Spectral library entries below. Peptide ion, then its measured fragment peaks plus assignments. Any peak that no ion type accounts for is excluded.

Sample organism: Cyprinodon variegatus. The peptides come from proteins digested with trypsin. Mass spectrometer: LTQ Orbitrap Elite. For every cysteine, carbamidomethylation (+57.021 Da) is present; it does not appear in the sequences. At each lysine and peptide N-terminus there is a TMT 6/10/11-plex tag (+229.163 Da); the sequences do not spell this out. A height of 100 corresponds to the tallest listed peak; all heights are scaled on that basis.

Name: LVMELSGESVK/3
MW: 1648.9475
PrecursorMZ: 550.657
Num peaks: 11
102.054 20 Imm-E
230.170 37 intact tag
343.254 20 b1
376.276 100 y1
442.322 49 b2
475.345 15 y2
562.376 15 y3
573.363 45 b3
674.411 13 a4
702.404 70 b4
815.489 12 b5
Posterior probability: 99%